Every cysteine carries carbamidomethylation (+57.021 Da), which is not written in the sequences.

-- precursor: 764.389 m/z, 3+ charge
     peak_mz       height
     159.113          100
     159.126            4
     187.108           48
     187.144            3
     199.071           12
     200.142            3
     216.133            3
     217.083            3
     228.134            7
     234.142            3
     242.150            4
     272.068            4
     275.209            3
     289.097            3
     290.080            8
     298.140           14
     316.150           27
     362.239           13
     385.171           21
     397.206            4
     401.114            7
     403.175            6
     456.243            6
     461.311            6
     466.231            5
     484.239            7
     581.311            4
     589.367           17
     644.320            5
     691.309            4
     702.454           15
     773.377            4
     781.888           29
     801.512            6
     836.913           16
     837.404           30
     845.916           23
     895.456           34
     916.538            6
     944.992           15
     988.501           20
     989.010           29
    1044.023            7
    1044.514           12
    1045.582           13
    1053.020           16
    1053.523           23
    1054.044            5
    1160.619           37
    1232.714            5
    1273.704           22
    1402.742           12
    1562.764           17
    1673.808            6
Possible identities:
1. SVESVVQCEIDEDVIQVSKK, 99%
Modified residues: only the fixed ones
Monoisotopic mass: 2290.1362 Da
From protein: Spermidine synthase (SRM, P19623)
Location: 116-135
Protein's organism: Homo sapiens
Observed mass: 2290.145 Da
Order taken from the database: S1-V2
Assigned peaks:
a2 159.113
b2 187.108
y10 1160.619
y15++ 895.456
y14-NH3++ 837.404
y17++ 13C 989.010
y13++ 781.888
b3 316.150
y14++ 845.916
y18++ 13C 1053.523
y11 1273.704
b4-H2O 385.171
y17++ 988.501
y13 1562.764
y5 589.367
y18++ 1053.020
y14-H2O++ 836.913
y16++ 944.992
y6 702.454
b3-H2O 298.140
y9 1045.582
y3 362.239
y12 1402.742
int ES-H2O 199.071
y18-NH3++ 1044.514
int CE 290.080
int VQ 228.134
b5-H2O 484.239
y18-H2O++ 1044.023
y7 801.512
int DVIQ 456.243
y4 461.311
b4 403.175
y14-NH3 1673.808
y8 916.538
int IQ 242.150
y13-NH3++ 773.377
int CE-H2O 272.068
int ES 217.083
int QC 289.097
int SK 216.133
y2 275.209

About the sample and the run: Taxon: Homo sapiens. Experimental condition: run type: fraction series; strain: MHCC97H; material: cells; health: hepatocellular carcinoma; method: Q Exactive, data-dependent LC-MS/MS; fraction: fraction 23. Fragmentation used: HCD.